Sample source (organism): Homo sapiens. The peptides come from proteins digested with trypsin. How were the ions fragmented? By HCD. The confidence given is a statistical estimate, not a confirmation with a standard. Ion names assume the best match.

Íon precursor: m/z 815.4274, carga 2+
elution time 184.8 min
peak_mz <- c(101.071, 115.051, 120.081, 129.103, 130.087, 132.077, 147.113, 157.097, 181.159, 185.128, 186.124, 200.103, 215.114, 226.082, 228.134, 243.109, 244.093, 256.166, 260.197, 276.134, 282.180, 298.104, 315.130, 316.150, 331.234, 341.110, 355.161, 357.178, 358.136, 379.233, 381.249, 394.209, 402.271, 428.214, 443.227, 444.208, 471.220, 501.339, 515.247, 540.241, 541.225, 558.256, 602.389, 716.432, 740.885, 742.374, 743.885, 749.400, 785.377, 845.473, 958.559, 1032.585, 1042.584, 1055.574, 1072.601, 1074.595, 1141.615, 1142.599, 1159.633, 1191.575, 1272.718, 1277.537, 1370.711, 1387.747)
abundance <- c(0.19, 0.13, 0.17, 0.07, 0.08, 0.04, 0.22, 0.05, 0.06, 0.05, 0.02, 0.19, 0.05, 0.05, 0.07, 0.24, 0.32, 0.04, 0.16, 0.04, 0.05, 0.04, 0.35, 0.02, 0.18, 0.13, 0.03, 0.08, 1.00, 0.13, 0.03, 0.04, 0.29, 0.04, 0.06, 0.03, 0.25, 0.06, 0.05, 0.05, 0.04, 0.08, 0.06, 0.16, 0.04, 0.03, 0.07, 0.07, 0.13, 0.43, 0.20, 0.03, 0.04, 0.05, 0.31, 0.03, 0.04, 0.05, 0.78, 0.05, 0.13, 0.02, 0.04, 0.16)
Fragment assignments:
- 147.113: y1 +K
- 260.197: y2 +L
- 331.234: y3 +A
- 402.271: y4 +A
- 501.339: y5 +V
- 602.389: y6 +T
- 716.432: y7 +N
- 845.473: y8 +E
- 958.559: y9 +L
- 1072.601: y10 +N
- 1159.633: y11 +S
- 1272.718: y12 +L
- 1387.747: y13 +D
- 115.051: b1 +[Carbamyl]-A
- 243.109: b2 +Q
- 358.136: b3 +D
- 471.220: b4 +L
- 558.256: b5 +S
- 785.377: b7 +NL
- 129.103: y1-18
- 130.087: y1-17
- 1055.574: y10-17
- 1141.615: y11-18
- 1142.599: y11-17
- 1370.711: y13-17
- 749.400: y14-18^2+
- 226.082: b2-17
- 341.110: b3-17
- 540.241: b5-18
- 541.225: b5-17
- 215.114: a2
- 443.227: a4
- 185.128: internal AL
- 228.134: internal NL
- 244.093: internal QD
- 256.166: internal AAL
- 316.150: internal DLS
- 357.178: internal QDL
- 444.208: internal QDLS
- 101.071: imm. Q
Rank 1: [Carbamyl]-AQDLSNLENTVAALK
How sure: 0.99
Modified residues: carbamylation on the N-terminus; Formula: C68H116N20O26; Calculated monoisotopic mass: 1628.8370 Da; Taxon: Homo sapiens; Measured neutral mass: 1628.840 Da; Residues whose order the peaks leave open: none